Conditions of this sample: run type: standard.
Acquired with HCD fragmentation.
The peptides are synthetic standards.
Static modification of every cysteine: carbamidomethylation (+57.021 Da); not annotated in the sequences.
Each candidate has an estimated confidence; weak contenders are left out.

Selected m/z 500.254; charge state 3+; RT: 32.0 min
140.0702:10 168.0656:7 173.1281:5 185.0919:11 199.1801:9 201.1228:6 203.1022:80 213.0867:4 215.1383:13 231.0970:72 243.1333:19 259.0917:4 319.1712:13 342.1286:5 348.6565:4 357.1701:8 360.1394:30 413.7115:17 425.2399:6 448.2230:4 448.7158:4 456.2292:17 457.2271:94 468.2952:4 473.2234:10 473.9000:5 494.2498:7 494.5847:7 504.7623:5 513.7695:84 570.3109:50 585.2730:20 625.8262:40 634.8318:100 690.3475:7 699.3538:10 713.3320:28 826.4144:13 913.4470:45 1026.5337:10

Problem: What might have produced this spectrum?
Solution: TEELISLQEHGSR
Match confidence: 99%

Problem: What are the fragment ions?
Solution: 634.8318 -> y11++; 457.2271 -> y8++; 513.7695 -> y9++; 203.1022 -> a2; 231.0970 -> b2; 570.3109 -> y10++; 913.4470 -> y8; 625.8262 -> y11-H2O++; 360.1394 -> b3; 713.3320 -> y6; 585.2730 -> y5; 243.1333 -> int(EL); 413.7115 -> y7++; 456.2292 -> y4; 826.4144 -> y7; 319.1712 -> y3; 215.1383 -> int(EL-CO); 699.3538 -> y12++; 1026.5337 -> y9; 473.2234 -> b4; 357.1701 -> y6++; 494.5847 -> p-H2O+++ M+1; 690.3475 -> y12-H2O++; 494.2498 -> p-H2O+++; 201.1228 -> int(IS); 173.1281 -> int(IS-CO); 504.7623 -> y9-H2O++; 342.1286 -> b3-H2O; 213.0867 -> b2-H2O; 448.2230 -> y8-H2O++; 448.7158 -> y8-NH3++; 348.6565 -> y6-NH3++; 259.0917 -> int(EE)

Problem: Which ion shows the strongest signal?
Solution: m/z 634.8318: y11++, the last 11 residues (ELISLQEHGSR), charge 2+.

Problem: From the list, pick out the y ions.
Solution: y3, y4, y5, y6, y7, y8, y9, y10, y11 and y12.